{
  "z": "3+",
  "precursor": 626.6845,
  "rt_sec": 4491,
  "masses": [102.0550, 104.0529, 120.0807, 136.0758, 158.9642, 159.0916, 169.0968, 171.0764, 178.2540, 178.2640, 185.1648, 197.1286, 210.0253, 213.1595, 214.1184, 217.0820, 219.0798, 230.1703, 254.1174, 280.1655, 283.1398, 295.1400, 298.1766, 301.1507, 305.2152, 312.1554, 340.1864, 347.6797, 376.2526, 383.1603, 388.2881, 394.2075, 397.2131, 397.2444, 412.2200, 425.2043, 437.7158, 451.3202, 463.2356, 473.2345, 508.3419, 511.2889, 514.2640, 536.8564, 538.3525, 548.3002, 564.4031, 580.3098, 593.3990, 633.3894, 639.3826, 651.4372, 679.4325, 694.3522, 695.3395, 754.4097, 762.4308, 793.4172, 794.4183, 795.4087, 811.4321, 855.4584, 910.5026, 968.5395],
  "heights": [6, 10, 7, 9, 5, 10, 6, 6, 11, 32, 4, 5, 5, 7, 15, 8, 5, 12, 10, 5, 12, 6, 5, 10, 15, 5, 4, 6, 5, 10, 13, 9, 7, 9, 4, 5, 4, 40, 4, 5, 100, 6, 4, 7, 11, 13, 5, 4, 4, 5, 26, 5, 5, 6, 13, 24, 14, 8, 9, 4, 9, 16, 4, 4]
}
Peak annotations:
451.32 y1
508.34 y2
639.38 y3
754.41 y4
855.46 y5
968.54 y6
214.12 b2
301.15 b3
514.26 b5
811.43 b8
910.50 b9
283.14 b3-H2O
694.35 b7-H2O
695.34 b7-NH3
793.42 b8-H2O
185.16 VL-CO internal
213.16 VL internal
217.08 TD internal
280.17 PTV-H2O internal
298.18 PTV internal
397.24 PTVV internal
412.22 VNPT internal
104.05 immonium M
305.22 whole tag
794.42 b8-H2O+i
ID: VNSVNPTVVLTDMGK(+304.21)
Reliability: 99%
PTMs: a TMTpro tag on K15
Chemical formula: C75[13C]7H141N19[15N]2O26S
Calculated mass: 1877.0253 Da
Share of listed intensity explained: 56%
Protein's organism: Mus musculus
Neutral mass: 1877.032 Da

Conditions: The sample was prepared from Mus musculus. Sample conditions: material: heart. The digest was prepared with trypsin. Fragment spectra were generated by HCD and measured on Orbitrap Fusion Lumos.